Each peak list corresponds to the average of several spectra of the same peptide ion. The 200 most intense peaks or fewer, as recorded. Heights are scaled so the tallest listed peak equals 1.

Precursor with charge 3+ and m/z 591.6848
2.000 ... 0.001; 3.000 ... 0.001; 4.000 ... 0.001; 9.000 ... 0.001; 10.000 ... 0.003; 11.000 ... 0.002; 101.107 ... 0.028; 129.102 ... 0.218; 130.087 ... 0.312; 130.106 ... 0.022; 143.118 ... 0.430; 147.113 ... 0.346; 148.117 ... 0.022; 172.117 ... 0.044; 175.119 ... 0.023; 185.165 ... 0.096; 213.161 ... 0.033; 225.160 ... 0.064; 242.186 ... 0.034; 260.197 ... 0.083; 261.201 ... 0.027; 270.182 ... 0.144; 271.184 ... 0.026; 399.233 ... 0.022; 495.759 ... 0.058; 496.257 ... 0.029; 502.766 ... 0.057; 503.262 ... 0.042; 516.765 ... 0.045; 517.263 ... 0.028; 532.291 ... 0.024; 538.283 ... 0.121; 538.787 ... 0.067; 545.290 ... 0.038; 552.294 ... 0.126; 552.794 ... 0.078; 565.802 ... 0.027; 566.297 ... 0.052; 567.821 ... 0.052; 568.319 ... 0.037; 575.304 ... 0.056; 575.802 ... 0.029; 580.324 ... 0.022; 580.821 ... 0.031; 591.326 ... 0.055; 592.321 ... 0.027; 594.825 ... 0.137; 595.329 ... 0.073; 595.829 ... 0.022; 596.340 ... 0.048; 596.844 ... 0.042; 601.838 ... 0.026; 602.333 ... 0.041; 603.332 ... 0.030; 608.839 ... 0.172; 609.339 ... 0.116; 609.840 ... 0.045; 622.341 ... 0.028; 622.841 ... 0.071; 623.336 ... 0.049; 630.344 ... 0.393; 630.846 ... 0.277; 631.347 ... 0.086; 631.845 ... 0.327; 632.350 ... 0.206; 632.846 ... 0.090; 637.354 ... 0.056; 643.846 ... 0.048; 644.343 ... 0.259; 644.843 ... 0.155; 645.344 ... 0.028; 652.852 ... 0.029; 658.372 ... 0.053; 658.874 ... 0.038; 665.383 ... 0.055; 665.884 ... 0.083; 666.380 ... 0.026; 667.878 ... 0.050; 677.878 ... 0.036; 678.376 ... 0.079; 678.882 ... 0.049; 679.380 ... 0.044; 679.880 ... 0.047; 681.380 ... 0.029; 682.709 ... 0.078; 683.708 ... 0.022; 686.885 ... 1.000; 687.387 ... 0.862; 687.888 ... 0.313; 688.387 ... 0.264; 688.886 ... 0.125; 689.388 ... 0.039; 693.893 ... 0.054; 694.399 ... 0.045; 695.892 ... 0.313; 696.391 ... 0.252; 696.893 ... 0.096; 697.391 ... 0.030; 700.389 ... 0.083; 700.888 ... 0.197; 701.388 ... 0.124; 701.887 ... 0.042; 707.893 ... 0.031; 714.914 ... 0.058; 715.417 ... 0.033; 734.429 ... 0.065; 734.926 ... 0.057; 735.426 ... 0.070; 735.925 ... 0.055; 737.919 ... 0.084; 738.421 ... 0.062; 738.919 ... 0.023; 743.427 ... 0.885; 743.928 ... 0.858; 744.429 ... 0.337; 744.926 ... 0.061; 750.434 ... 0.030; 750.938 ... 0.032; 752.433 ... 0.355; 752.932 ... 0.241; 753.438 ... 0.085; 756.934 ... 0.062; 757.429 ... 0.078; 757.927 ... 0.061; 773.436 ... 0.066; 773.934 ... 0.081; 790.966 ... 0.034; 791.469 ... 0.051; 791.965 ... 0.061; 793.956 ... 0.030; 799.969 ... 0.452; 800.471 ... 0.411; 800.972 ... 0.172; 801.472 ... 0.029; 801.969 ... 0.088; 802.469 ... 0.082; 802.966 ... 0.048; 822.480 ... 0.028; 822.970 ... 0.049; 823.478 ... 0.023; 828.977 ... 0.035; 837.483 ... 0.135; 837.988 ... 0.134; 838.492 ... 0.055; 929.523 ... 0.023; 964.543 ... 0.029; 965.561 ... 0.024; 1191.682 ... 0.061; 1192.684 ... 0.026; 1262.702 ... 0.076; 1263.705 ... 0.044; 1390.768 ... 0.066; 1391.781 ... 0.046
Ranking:
1. IVGYAREAIALREALK, 55%
2. VAVLGAAGGIGQALALLLK with a potassium ion in place of a proton (+37.956 Da) (unlocalised), 5%
More than one sequence is compatible with the scan.
Fragment annotation (best match): y1 147.113 | y2 260.197 | y13^2 752.433 | b2 213.161 | b3 270.182 | b14^2 757.429 | y1-18 129.102 | y1-17 130.087 | y13-18^2 743.427 | a2 185.165 | a3 242.186 | int. LRE 399.233 | imm K 101.107 | y1-18 13C 130.106 | y1 13C 148.117 | y2 13C 261.201 | b3 13C 271.184 | y13-18^2 13C 743.928 | y13-18^2 13C2 744.429 | y13-18^2 13C3 744.926 | y13^2 13C 752.932 | y13^2 13C2 753.438 | b14^2 13C 757.927

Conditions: Source species: Escherichia coli. Fragmentation technique: HCD.